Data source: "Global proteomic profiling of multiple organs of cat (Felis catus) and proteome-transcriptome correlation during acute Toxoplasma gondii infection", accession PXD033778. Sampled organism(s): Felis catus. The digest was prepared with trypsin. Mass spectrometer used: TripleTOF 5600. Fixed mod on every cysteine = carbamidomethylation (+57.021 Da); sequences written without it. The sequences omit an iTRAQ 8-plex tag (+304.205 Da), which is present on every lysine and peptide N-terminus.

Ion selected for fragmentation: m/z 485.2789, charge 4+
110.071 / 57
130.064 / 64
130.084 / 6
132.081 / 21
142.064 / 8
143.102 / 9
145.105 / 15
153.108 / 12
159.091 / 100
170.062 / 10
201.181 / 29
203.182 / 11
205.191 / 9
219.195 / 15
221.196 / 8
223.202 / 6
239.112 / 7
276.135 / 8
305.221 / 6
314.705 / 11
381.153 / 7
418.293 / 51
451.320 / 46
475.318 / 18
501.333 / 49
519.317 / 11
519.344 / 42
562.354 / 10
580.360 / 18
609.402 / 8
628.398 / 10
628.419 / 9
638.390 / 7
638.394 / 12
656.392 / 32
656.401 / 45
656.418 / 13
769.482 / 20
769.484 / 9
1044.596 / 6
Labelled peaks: 110.071 imm. H; 159.091 imm. W; 239.112 internal TH; 276.135 internal FQ; 418.293 b1; 451.320 y1; 501.333 b2-H2O; 519.344 b2; 562.354 y2-H2O; 580.360 y2; 628.398 a3; 638.394 b3-H2O; 656.401 b3; 769.484 b4; 1044.596 b6
Likeliest peptide: LTHLFQQWEK (confident, 99%)
Molecular formula: C77[13C]14H140N22[15N]2O22
Theoretical neutral mass: 1937.0984 Da
Error: -6.2 ppm
Intensity explained: 56%
Backbone bonds with an ion: 7 of 9
Source protein: Spectrin alpha, erythrocytic 1 (SPTA1, A0ABI7X200)
Species: Felis catus
Neutral mass: 1937.086 Da